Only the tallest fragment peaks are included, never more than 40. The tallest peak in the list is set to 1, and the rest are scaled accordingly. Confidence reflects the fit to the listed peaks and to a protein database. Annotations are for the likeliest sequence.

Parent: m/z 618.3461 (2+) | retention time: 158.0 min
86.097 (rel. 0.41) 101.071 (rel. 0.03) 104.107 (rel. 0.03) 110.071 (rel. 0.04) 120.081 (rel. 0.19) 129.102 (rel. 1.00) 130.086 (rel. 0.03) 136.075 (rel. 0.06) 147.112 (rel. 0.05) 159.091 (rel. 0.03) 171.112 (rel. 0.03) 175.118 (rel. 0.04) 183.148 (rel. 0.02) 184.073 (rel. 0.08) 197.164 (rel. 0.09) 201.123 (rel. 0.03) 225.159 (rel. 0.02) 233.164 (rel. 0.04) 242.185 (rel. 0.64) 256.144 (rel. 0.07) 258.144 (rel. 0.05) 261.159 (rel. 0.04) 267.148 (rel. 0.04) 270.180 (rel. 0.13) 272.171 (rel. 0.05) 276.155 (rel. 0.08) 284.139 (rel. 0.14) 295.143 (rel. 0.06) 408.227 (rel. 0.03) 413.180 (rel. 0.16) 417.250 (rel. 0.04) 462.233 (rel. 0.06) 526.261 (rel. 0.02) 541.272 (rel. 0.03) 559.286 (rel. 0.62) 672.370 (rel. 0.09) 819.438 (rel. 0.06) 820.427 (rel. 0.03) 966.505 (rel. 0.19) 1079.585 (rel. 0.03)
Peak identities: 86.097 -> imm L/I; 120.081 -> imm F; 129.102 -> a1; 130.086 -> y1-NH3; 147.112 -> y1; 159.091 -> imm W; 233.164 -> internal-IF-CO; 242.185 -> a2; 256.144 -> internal-PW-CO; 258.144 -> y2-H2O; 261.159 -> internal-IF; 267.148 -> internal-FF-CO; 270.180 -> b2; 276.155 -> y2; 284.139 -> internal-PW; 295.143 -> internal-FF; 408.227 -> internal-IFF; 413.180 -> internal-PWE; 417.250 -> b3; 462.233 -> y3; 526.261 -> internal-LPWE; 541.272 -> y4-H2O; 559.286 -> y4; 672.370 -> y5; 819.438 -> y6; 966.505 -> y7; 1079.585 -> y8
Likeliest peptide: (cam)-VIFFLPWEK (prob. 90%)
PTMs: carbamidomethylation on the N-terminus | Monoisotopic mass: 1234.6750 Da | Error: +2.1 ppm | Matched intensity: 89% | Bonds covered: 8 of 8 | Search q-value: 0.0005 | Residues the ladder does not order: none

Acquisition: The sample derives from Mus musculus. The protease used was trypsin. Fragmentation was carried out by HCD, with Q Exactive Plus as the instrument.